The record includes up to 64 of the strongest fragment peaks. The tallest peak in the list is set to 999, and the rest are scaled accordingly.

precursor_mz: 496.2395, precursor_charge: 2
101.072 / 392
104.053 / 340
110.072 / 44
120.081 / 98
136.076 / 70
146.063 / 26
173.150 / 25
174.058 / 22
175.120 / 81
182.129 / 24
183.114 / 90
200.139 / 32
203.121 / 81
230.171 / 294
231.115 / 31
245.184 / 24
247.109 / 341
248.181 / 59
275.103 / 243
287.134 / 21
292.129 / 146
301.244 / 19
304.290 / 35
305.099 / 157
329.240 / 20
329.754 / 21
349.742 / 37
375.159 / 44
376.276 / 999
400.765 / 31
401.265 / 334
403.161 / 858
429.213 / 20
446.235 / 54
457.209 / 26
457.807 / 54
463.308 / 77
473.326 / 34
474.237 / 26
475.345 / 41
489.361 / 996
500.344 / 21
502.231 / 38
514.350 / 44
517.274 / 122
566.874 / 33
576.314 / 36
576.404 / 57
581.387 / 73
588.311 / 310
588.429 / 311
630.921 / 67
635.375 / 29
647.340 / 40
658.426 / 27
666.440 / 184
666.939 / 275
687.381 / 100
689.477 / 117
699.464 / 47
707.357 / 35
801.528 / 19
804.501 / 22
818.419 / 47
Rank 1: (ac)-MMVAAAAER [99%]
Mods: acetylation on the N-terminus; Chemical formula: C40H70N12O13S2; Calculated monoisotopic mass: 990.4627 Da; Mass error: +1.8 ppm; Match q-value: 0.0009; Source protein: Methyltransferase-like 26 (Mettl26, Q497C3); Precursor neutral mass: 990.464 Da; Order not shown by the fragments: A6-E8
Interpreted peaks: 104.053 = imm. M, 588.311 = y6, 305.099 = b2, 517.274 = y5, 687.381 = y7, 175.120 = y1, 446.235 = y4, 818.419 = y8, 146.063 = a1, 174.058 = b1, 287.134 = y2-NH3, 429.213 = y4-NH3

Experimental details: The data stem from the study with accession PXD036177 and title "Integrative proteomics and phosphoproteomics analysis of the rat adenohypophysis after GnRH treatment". Material from Rattus norvegicus was analysed. The digest was prepared with trypsin. Spectra were acquired by HCD fragmentation; the instrument was Q Exactive HF.